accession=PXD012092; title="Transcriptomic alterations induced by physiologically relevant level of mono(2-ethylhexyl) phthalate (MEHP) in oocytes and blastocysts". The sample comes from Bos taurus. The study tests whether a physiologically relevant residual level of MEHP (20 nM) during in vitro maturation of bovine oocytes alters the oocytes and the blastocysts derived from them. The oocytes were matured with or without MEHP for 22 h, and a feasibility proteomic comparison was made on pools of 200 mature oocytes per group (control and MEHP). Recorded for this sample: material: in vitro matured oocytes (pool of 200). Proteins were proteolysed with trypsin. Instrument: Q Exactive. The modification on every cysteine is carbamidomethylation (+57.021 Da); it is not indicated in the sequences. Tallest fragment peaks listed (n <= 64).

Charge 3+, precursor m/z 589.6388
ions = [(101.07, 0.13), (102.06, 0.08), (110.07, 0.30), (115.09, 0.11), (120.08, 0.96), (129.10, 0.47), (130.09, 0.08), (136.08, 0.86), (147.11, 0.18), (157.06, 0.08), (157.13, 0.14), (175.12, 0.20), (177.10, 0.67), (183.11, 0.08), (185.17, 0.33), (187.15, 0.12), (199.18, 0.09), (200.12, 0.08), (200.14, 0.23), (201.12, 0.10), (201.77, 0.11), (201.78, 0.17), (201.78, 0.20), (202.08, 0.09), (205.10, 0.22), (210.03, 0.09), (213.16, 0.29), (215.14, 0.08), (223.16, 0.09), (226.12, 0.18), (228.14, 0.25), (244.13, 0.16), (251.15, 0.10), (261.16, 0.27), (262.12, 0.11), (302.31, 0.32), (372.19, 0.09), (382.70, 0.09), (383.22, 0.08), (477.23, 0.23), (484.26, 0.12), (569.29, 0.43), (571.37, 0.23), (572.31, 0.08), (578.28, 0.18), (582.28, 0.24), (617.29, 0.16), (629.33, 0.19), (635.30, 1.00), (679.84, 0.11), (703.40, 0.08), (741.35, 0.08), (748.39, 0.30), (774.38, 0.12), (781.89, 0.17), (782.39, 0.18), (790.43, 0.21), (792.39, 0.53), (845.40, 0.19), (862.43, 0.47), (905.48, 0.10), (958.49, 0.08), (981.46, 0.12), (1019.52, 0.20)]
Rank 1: DKNTLGYINLGTSENK
Estimated probability: 99%
Modifications: none
Precursor mass error: +5.6 ppm
Share of listed intensity explained: 49%
Backbone bonds with an ion: 11 of 15
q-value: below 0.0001
Protein match: 1-aminocyclopropane-1-carboxylate synthase homolog (inactive) like (ACCSL, A0AAA9T1J8)
Residues: 301-316
Identified fragments: [(102.06, "E immonium"), (129.10, "y1-18"), (130.09, "y1-17"), (136.08, "Y immonium"), (147.11, "y1"), (187.15, "int TL-28"), (200.14, "int IN-28"), (215.14, "int TL"), (226.12, "b2-18"), (228.14, "int IN"), (244.13, "b2"), (261.16, "y2"), (372.19, "y3-18"), (477.23, "y4"), (572.31, "b5"), (578.28, "y5"), (617.29, "y6-18"), (629.33, "b6"), (635.30, "y6"), (748.39, "y7"), (774.38, "b7-18"), (792.39, "b7"), (845.40, "y8-17"), (862.43, "y8"), (905.48, "b8"), (958.49, "y9-17"), (1019.52, "b9")]